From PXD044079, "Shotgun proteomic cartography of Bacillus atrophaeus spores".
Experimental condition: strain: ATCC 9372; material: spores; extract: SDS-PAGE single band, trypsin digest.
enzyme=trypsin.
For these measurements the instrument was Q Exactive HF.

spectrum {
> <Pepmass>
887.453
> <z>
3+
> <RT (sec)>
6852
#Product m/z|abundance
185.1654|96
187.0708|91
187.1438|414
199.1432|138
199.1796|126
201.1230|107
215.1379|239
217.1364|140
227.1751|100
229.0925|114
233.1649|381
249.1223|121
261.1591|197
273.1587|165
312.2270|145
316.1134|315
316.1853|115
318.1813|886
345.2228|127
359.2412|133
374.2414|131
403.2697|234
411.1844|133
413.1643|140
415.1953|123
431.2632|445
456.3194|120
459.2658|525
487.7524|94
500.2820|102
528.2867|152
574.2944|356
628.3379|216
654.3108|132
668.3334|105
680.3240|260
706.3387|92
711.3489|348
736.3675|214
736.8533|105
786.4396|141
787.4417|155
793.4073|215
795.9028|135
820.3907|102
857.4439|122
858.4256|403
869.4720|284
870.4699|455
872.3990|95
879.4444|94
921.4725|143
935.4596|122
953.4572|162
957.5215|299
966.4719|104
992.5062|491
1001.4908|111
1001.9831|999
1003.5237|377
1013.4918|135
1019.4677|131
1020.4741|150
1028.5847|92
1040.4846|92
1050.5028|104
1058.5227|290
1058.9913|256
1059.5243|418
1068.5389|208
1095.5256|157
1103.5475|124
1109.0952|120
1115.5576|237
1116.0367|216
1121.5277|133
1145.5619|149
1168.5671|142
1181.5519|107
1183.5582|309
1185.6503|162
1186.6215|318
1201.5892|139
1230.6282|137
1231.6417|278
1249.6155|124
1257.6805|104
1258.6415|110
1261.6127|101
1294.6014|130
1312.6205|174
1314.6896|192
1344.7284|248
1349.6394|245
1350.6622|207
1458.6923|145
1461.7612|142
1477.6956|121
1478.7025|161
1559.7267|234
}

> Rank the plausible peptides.
#1 GLFIINPEGELQYQTVFHN(+0.98)NIGR [probable, 90%]
#2 GLFIINPEGELQYQTVFHNN(+0.98)IGR [unlikely, 5%]
Positional isomers that this scan does not fully resolve.

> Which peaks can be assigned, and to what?
internal EGE	316.1134
b3+	318.1813
y3+	345.2228
internal LFI	374.2414
a4+	403.2697
internal PEGE	413.1643
b4+	431.2632
y4+	459.2658
y5+	574.2944
internal PEGELQ	654.3108
y6+	711.3489
y13++	795.9028
y7+	858.4256
y16++	953.4572
y17++	1001.9831
y18-NH3++	1050.5028
y9+	1058.5227
y18++	1058.9913
y19++	1115.5576
y10-H2O+	1168.5671
y11+	1349.6394
y12+	1477.6956
y12+ 13C	1478.7025

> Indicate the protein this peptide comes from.
2-cys peroxiredoxin (BATR1942_04875, A0ABM5LVR2), residues 129 to 151.

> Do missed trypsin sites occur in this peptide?
The peptide contains none.

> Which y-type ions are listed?
y3, y4, y5, y6, y7, y9, y11, y12, y13, y16, y17, y18 and y19.

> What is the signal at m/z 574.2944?
That's y5+ at m/z 574.2944, in other words the last 5 residues (NNIGR), charge 1+.